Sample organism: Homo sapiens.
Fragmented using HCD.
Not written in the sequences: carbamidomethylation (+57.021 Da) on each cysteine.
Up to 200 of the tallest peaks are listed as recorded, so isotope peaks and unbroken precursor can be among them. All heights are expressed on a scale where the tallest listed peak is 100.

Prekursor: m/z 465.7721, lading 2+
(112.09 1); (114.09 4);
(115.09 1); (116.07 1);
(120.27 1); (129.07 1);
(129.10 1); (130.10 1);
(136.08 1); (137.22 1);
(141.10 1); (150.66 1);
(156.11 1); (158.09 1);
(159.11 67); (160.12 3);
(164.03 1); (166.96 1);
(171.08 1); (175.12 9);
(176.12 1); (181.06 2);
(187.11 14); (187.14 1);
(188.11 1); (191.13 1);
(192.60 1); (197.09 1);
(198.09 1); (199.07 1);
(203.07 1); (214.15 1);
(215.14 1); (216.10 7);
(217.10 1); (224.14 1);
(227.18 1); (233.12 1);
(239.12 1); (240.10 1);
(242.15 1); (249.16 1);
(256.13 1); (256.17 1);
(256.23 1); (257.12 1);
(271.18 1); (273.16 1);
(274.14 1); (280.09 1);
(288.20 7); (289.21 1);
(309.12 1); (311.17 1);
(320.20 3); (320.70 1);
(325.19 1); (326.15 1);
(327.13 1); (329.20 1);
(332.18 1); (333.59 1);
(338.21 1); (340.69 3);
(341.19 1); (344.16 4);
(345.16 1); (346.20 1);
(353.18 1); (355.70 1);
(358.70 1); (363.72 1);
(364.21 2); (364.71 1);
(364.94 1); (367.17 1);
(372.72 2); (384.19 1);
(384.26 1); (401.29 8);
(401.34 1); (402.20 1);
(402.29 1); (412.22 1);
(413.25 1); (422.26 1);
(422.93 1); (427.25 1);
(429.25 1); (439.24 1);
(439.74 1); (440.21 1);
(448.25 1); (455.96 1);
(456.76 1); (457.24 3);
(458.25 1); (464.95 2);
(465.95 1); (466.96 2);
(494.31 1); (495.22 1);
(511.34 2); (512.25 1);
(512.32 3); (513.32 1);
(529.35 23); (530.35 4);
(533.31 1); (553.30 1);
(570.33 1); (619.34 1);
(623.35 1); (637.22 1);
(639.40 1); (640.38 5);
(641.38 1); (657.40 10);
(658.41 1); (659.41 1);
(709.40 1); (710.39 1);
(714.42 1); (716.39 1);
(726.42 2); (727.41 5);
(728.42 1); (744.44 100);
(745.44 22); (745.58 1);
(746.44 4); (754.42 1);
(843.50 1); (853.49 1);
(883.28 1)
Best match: SVSQQILR (very high, 99%)
Mass error: +0.2 ppm
Explained intensity: 88%
Bonds covered: 7 of 7
Observed mass: 929.530 Da
Matched peaks: immonium R-NH3 = 112.09, y1-NH3 = 158.09, a2 = 159.11, a2 13C = 160.12, y1 = 175.12, y1 13C = 176.12, b2 = 187.11, b2 13C = 188.11, int(SQ-H2O) = 198.09, int(QI-CO) = 214.15, int(SQ) = 216.10, int(SQ) 13C = 217.10, int(IL) = 227.18, int(QI) = 242.15, b3-H2O = 256.13, int(QQ) = 257.12, y2-NH3 = 271.18, b3 = 274.14, y2 = 288.20, y2 13C = 289.21, int(SQQ-H2O) = 326.15, y5 2+ = 329.20, int(SQQ) = 344.16, int(SQQ) 13C = 345.16, y6-H2O 2+ = 363.72, y6-NH3 2+ = 364.21, y6-NH3 2+ 13C = 364.71, y6 2+ = 372.72, b4-H2O = 384.19, y3-NH3 = 384.26, y3 = 401.29, b4 = 402.20, y3 13C = 402.29, y7-H2O 2+ = 413.25, y7 2+ = 422.26, precursor-H2O 2+ = 456.76, int(SQQI) = 457.24, int(SQQI) 13C = 458.25, y4-H2O = 511.34, b5-H2O = 512.25, y4-NH3 = 512.32, y4-NH3 13C = 513.32, y4 = 529.35, y4 13C = 530.35, y5-NH3 = 640.38, y5-NH3 13C = 641.38, y5 = 657.40, y5 13C = 658.41, y6-H2O = 726.42, y6-NH3 = 727.41, y6-NH3 13C = 728.42, y6 = 744.44, y6 13C = 745.44, y6 13C2 = 746.44, y7 = 843.50